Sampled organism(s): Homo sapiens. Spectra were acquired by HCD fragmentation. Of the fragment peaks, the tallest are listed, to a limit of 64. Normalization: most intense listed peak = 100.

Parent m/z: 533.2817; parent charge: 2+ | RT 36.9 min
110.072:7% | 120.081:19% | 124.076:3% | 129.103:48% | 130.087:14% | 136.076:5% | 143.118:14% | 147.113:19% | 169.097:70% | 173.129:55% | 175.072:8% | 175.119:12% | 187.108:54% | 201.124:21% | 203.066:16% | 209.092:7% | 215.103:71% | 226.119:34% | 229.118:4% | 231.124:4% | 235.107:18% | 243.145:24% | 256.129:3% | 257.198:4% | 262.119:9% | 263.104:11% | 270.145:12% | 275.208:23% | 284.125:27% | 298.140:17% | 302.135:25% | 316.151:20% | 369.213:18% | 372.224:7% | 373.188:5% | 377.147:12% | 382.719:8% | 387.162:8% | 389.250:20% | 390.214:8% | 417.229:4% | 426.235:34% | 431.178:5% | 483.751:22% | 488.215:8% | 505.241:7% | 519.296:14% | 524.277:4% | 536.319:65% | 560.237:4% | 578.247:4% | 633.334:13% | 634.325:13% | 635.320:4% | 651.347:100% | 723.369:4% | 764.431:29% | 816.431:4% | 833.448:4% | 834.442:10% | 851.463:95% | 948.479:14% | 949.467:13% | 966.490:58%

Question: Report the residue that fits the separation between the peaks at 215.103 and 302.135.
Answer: Delta = 87.032; match: serine (S) (residue mass 87.032).

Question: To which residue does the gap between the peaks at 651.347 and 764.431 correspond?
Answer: Peak-to-peak difference 113.084; matches leucine or isoleucine (L/I), residue mass 113.084.

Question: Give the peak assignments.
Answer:
147.113,y1
275.208,y2
389.250,y3
536.319,y4
651.347,y5
764.431,y6
382.719,y6(2+)
851.463,y7
426.235,y7(2+)
966.490,y8
483.751,y8(2+)
215.103,b2
302.135,b3
129.103,y1-H2O
130.087,y1-NH3
257.198,y2-H2O
372.224,y3-NH3
519.296,y4-NH3
633.334,y5-H2O
634.325,y5-NH3
833.448,y7-H2O
834.442,y7-NH3
417.229,y7-H2O(2+)
948.479,y8-H2O
949.467,y8-NH3
284.125,b3-H2O
187.108,a2
524.277,precursor-H2O(2+)
173.129,int SL-CO
175.072,int DS-CO
201.124,int SL
203.066,int DS
229.118,int LD
235.107,int DF-CO
243.145,int NK
262.119,int FN
263.104,int DF
298.140,int DSL-H2O
316.151,int DSL
377.147,int DFN
390.214,int FNK
431.178,int DSLD
505.241,int DFNK
120.081,immonium F

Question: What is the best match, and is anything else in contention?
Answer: VDSLDFNKK
ID confidence: very strong
Alternatives: -